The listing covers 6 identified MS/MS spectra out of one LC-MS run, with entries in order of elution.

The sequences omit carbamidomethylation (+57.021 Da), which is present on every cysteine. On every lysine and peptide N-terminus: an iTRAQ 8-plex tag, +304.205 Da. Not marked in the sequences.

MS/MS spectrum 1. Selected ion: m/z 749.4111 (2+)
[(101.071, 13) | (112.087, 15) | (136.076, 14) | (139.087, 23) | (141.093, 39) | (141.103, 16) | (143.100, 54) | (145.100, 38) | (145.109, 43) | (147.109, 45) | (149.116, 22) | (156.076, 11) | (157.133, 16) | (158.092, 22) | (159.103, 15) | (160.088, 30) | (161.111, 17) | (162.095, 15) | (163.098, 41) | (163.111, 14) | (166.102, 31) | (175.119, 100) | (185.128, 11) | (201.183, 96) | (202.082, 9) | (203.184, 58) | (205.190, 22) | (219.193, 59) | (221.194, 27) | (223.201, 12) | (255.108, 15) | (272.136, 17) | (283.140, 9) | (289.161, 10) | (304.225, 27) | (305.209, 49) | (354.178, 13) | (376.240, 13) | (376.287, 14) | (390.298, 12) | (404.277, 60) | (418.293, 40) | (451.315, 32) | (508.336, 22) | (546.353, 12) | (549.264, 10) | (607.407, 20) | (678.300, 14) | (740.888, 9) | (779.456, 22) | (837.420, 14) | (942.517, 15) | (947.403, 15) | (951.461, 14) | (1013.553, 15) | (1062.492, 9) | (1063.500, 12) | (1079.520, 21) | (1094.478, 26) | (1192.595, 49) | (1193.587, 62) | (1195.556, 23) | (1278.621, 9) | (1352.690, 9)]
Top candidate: LQNSSFQVNR selected as M+1 [0.99]
Calculated mass: 1495.8050 Da; Bonds covered: 5 of 9; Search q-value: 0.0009; Source protein: AAA+ ATPase domain-containing protein (MAE_47850, B0JVL4); Position in protein: 266-275; Organism: Microcystis aeruginosa
Peak identities: imm(Q) = 101.071 | imm(R-NH3) = 112.087 | y1-NH3 = 158.092 | y1 = 175.119 | y2-NH3 = 272.136 | y2 = 289.161 | a1 = 390.298 | b1 = 418.293 | b2 = 546.353 | y7 = 837.420 | y8 = 951.461 | y9-NH3 = 1062.492 | y9-NH3 13C = 1063.500 | y9 = 1079.520

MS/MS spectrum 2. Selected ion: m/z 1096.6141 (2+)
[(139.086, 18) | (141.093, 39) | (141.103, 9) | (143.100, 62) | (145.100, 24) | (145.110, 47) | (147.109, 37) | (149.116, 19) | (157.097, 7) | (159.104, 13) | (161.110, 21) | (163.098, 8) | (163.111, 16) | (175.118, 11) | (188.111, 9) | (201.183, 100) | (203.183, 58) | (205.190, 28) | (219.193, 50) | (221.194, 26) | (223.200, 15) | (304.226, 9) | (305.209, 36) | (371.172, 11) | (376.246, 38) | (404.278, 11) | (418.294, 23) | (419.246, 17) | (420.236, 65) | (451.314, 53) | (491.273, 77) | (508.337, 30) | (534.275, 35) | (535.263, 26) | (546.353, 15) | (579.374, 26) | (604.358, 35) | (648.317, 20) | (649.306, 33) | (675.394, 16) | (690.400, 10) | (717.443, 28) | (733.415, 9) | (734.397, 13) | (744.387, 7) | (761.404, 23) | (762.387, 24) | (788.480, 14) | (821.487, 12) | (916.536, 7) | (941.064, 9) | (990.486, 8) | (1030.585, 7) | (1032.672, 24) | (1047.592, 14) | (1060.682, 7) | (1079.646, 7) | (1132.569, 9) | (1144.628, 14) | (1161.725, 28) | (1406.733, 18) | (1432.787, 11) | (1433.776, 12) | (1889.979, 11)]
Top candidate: ADLLAQNNPELEQK selected as M+1 [0.99]
Calculated mass: 2190.2106 Da; Bonds covered: 11 of 13; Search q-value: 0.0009; Source protein: Uncharacterized protein (MAE_17450, B0JW87); Position in protein: 371-384; Organism: Microcystis aeruginosa
Peak identities: whole tag = 305.209 | b1 = 376.246 | y1 = 451.314 | b2 = 491.273 | y2 = 579.374 | b3 = 604.358 | y3-H2O = 690.400 | b4 = 717.443 | b5 = 788.480 | y4 = 821.487 | b6 = 916.536 | b7 = 1030.585 | y6 = 1047.592 | b8 = 1144.628

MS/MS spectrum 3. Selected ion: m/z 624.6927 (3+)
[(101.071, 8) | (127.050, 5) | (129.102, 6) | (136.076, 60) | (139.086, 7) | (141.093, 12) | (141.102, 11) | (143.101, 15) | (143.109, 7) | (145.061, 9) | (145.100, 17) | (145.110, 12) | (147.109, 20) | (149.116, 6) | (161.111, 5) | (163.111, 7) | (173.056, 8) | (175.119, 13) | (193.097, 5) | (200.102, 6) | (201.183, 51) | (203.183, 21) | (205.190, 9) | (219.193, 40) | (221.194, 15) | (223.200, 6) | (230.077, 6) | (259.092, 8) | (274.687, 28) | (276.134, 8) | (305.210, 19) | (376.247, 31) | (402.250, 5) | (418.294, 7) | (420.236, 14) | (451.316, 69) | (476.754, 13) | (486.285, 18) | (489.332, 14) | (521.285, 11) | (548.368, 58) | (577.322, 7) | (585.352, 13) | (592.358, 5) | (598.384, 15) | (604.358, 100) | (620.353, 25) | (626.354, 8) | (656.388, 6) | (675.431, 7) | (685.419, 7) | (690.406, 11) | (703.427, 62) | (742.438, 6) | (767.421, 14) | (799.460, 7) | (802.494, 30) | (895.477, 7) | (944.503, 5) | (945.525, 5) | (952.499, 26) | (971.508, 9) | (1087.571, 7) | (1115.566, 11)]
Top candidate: ALDVVVGN[Deamidated]GGSFK [0.98]
Calculated mass: 1871.0614 Da; Bonds covered: 11 of 12; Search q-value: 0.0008; Source protein: ornithine cyclodeaminase (MAE_40150, B0JQW8); Position in protein: 303-315; Organism: Microcystis aeruginosa
Peak identities: int(GN[Deamidated]G) = 230.077 | whole tag = 305.210 | b1 = 376.247 | y1 = 451.316 | b2 = 489.332 | y2 = 598.384 | b3 = 604.358 | a4 = 675.431 | y3 = 685.419 | b4 = 703.427 | y4 = 742.438 | y5 = 799.460 | b5 = 802.494 | y7 = 971.508

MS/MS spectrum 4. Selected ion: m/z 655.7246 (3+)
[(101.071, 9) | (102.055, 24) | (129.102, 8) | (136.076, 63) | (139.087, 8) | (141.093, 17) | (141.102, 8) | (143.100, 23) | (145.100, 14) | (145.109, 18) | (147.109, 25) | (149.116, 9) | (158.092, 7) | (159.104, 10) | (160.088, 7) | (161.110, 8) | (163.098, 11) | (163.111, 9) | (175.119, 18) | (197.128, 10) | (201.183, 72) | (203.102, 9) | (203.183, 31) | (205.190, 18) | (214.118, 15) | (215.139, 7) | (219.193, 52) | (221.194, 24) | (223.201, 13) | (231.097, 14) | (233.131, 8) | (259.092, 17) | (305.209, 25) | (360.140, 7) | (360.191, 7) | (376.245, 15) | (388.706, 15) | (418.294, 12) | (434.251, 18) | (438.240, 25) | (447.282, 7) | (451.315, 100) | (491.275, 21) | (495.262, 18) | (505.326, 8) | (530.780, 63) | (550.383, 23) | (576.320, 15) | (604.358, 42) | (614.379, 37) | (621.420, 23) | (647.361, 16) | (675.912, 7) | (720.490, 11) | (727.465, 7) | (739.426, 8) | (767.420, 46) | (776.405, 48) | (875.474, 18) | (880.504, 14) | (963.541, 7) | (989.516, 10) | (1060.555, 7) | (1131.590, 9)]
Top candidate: AAEAEVNAALVAVK selected as M+1 [0.99]
Calculated mass: 1963.1563 Da; Bonds covered: 13 of 13; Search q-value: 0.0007; Source protein: ABC-transporter DevB family protein (MAE_21220, B0JFT9); Position in protein: 281-294; Organism: Microcystis aeruginosa
Peak identities: imm(E) = 102.055 | whole tag = 305.209 | b1 = 376.245 | b2 = 447.282 | y1 = 451.315 | y2 = 550.383 | b3 = 576.320 | y3 = 621.420 | b4 = 647.361 | y4 = 720.490 | b5 = 776.405 | b6 = 875.474 | b7 = 989.516 | b8 = 1060.555 | b9 = 1131.590

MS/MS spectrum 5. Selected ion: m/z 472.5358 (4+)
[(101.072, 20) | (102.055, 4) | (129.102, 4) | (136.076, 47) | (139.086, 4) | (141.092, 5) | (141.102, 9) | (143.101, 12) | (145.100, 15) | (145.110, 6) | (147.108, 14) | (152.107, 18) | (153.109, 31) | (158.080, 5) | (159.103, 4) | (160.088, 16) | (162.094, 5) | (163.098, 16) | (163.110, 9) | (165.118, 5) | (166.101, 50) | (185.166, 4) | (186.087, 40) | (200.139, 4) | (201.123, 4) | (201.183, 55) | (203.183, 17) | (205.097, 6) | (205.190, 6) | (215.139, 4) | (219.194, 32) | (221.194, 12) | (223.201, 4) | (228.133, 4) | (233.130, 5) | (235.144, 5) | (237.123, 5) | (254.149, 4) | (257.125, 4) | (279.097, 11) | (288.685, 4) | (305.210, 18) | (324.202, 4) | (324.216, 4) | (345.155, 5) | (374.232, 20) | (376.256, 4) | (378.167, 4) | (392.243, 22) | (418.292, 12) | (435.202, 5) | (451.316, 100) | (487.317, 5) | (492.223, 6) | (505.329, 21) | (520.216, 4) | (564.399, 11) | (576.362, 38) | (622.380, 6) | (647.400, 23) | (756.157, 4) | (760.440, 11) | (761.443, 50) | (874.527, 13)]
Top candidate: SLAANIVYDALK selected as M+1 [0.99]
Calculated mass: 1885.1134 Da; Bonds covered: 8 of 11; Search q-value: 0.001; Source protein: Small ribosomal subunit protein uS7 (rpsG, B0JSE2); Position in protein: 37-48; Organism: Microcystis aeruginosa
Peak identities: imm(Y) = 136.076 | int(AAN) = 257.125 | whole tag = 305.210 | int(VYD) = 378.167 | b1 = 392.243 | y1 = 451.316 | b2-H2O = 487.317 | b2 = 505.329 | y2 = 564.399 | b3 = 576.362 | b4 = 647.400 | b5 = 761.443 | b6 = 874.527

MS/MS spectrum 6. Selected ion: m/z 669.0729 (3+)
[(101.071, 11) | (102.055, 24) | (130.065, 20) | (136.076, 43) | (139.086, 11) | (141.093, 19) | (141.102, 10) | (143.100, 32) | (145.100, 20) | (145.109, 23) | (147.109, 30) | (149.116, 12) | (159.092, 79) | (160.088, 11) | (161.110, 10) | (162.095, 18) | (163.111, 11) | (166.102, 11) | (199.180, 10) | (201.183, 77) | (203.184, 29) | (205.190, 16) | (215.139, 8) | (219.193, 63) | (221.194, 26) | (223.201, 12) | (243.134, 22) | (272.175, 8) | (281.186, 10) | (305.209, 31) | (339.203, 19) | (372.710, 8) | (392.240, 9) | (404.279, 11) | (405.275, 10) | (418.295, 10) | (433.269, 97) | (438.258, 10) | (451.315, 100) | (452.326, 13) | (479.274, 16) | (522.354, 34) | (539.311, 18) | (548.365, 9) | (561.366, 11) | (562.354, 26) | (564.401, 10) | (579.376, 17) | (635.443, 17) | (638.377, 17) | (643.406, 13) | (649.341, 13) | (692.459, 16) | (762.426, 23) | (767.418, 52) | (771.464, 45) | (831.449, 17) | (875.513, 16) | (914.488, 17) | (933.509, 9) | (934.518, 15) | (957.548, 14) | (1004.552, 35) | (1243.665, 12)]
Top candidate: QPLQWLELIQK selected as M+1 [0.99]
Calculated mass: 2003.2029 Da; Bonds covered: 7 of 10; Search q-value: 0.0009; Source protein: Phenolphthiocerol/phthiocerol polyketide synthase subunit E (mcyG, B0JPW1); Position in protein: 255-265; Organism: Microcystis aeruginosa
Peak identities: imm(Q) = 101.071 | imm(E) = 102.055 | imm(W) = 159.092 | int(PLQ) = 339.203 | a1 = 405.275 | b1 = 433.269 | y1 = 451.315 | y2-H2O = 561.366 | y2-NH3 = 562.354 | y2 = 579.376 | b3 = 643.406 | y3 = 692.459 | b4 = 771.464 | b5 = 957.548

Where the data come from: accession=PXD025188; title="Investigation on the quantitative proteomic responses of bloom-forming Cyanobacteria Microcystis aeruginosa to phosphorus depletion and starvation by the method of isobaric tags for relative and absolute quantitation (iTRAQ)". Organism: Microcystis aeruginosa. Cells ground in liquid nitrogen, TCA/acetone precipitation, SDT lysis, FASP trypsin digestion, 8-plex iTRAQ labelling, pooled, SCX fractionation into 15 fractions, C18 nanoLC-MS/MS (60 min) on Q Exactive, positive mode, top-10 HCD. Recorded for this sample: strain: FACHB-905; material: cells; medium: BG-11 with varied phosphorus; time: 7 days; mixed conditions: phosphorus 5.4 mg/L (2 replicates), 0.054 mg/L (3 replicates), 0 mg/L (3 replicates); fraction: SCX fraction 5. Cleaved with trypsin. Data were collected with HCD fragmentation on Q Exactive HF.